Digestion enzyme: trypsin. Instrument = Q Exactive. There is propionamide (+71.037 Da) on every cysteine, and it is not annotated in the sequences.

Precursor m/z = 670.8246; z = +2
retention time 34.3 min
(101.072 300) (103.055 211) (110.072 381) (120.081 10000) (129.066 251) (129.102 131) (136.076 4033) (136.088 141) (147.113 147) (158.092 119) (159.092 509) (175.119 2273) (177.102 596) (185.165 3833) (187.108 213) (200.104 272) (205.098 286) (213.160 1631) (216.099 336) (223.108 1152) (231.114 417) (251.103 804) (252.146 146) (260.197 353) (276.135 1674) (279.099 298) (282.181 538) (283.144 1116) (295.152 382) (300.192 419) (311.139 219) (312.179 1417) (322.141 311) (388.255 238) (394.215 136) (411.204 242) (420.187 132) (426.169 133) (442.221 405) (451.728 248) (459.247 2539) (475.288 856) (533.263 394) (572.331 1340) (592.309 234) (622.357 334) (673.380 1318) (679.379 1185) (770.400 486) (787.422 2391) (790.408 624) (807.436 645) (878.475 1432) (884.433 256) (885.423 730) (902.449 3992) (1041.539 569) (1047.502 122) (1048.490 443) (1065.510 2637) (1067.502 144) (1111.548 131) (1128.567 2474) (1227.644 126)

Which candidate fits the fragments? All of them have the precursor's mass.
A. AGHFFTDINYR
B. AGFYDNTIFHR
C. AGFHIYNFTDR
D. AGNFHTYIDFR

Best fit: B
How many b and y ions match? 2 for A, 13 for B, 5 for C and 2 for D.

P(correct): 0.99
Peaks accounted for:
a2 101.07
immonium H 110.07
immonium F 120.08
b2 129.07
immonium Y 136.08
y1-17 158.09
y1 175.12
int. GF-28 177.10
int. GF 205.10
int. NT 216.10
int. YD-28 251.10
b3 276.14
int. YD 279.10
int. FY-28 283.14
y2-17 295.15
int. FY 311.14
y2 312.18
y6(2+) 394.22
int. FYD 426.17
y3-17 442.22
y7(2+) 451.73
y3 459.25
y8(2+) 533.26
y4 572.33
y5 673.38
y6-17 770.40
y6 787.42
y7-18 884.43
y7-17 885.42
y7 902.45
y8-18 1047.50
y8-17 1048.49
y8 1065.51
Apparently also in the isolation window: IVSYAQGFSQLK/2 at m/z 670.87, with y1 147.11, b2 213.16, y2 260.20, b3 300.19, y3 388.26, y4 475.29, y5 622.36, y6 679.38, y7 807.44, y8 878.48, y9 1041.54, y10 1128.57, y11 1227.64